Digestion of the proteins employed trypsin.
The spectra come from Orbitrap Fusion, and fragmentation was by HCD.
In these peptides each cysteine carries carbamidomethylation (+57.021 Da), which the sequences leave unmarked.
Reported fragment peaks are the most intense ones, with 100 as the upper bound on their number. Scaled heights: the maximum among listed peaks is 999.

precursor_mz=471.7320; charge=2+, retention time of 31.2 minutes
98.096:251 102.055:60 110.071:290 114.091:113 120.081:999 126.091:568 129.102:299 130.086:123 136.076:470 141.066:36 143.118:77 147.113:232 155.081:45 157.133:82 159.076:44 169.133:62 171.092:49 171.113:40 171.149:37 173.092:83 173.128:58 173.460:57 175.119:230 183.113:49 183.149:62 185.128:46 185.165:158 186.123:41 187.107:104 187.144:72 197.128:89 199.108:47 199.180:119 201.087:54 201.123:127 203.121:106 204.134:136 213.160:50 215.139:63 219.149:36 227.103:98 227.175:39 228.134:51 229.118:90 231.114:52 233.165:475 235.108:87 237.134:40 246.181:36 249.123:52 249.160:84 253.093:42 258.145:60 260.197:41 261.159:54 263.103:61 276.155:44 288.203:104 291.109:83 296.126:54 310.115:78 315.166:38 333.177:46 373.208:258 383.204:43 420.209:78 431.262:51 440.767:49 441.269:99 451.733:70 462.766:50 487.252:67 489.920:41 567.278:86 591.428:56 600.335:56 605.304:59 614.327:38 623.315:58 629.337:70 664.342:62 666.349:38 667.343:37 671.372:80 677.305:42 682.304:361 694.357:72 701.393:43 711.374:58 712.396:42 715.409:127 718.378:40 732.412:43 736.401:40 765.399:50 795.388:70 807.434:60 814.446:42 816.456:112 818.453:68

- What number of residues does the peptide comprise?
  Residue count: 8.

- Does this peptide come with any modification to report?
  No.

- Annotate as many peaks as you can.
  imm. E 102.06
imm. F 120.08
y1-H2O 129.10
y1-NH3 130.09
y1 147.11
y2-H2O 186.12
y2-NH3 187.11
y2 204.13
a2 233.17
b2 261.16
y3-H2O 315.17
y3 333.18
y4 420.21
y5 567.28
y6 682.30
y7 795.39

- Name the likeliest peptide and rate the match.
  FIDFSEGK
Estimated probability: 98%